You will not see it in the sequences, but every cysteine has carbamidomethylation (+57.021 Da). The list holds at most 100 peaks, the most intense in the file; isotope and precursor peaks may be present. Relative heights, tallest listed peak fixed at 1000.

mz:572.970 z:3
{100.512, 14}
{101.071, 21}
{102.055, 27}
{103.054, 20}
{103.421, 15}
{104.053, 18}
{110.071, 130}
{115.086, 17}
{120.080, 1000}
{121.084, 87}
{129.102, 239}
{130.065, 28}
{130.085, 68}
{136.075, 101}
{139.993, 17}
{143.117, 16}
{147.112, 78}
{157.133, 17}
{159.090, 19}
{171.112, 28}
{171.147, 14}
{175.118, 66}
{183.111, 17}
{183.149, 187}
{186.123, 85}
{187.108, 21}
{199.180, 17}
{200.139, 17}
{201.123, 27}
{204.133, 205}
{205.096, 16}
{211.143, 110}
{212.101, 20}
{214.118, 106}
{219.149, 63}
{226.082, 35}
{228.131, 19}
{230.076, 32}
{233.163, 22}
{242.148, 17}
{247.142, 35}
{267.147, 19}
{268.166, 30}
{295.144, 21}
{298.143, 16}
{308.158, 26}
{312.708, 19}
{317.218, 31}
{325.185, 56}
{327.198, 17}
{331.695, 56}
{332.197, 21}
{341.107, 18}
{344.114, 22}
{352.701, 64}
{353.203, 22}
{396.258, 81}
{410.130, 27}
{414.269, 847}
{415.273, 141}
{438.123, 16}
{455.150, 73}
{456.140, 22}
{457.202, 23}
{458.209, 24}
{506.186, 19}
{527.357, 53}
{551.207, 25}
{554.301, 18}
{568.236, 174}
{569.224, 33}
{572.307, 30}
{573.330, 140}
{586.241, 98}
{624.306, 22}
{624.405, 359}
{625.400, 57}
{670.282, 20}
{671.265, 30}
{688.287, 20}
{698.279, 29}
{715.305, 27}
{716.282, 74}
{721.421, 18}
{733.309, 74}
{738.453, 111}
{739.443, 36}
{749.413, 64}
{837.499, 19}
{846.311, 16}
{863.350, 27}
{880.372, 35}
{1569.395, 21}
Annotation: a1+ at 102.055, imm F at 120.080, imm F isotope at 121.084, y1-H2O+ at 129.102, y1-NH3+ at 130.085, internal LG-CO at 143.117, y1+ at 147.112, internal LG at 171.112, internal PI-CO at 183.149, y2-H2O+ at 186.123, y2-NH3+ at 187.108, internal NL-CO at 200.139, y2+ at 204.133, internal PI at 211.143, internal NP at 212.101, internal VN at 214.118, internal FV-CO at 219.149, b2-H2O+ at 226.082, internal NL at 228.131, internal ND at 230.076, internal FV at 247.142, internal FF-CO at 267.147, internal PLG at 268.166, internal FF at 295.144, y6++ at 312.708, y3+ at 317.218, internal NPI at 325.185, b3-H2O+ at 341.107, y4-H2O+ at 396.258, y4+ at 414.269, y4+ isotope at 415.273, b4-H2O+ at 455.150, b4-NH3+ at 456.140, internal NDNL at 457.202, y5+ at 527.357, b5-H2O+ at 568.236, b5-NH3+ at 569.224, b5+ at 586.241, y6+ at 624.405, b6-H2O+ at 715.305, b6-NH3+ at 716.282, y7-NH3+ at 721.421, b6+ at 733.309, y7+ at 738.453, y8+ at 837.499, b7-NH3+ at 863.350, b7+ at 880.372
Best candidate: ENDNLFFVNPIPLGK
Match probability: 99%
Elemental formula: C80H121N19O23
Theoretical neutral mass: 1715.8883 Da
Share of listed intensity explained: 77%
Protein match: DnaJ homolog subfamily B member 13 (DNAJB13, P59910)
Location: 226-240
Organism: Homo sapiens
Residues the ladder does not order: E1-L5

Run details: This sample is of Homo sapiens origin. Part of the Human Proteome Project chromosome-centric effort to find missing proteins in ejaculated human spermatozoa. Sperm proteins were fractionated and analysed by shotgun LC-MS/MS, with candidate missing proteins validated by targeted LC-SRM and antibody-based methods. Sample conditions: material: ejaculated spermatozoa. Digestion enzyme: trypsin. Fragmentation | HCD.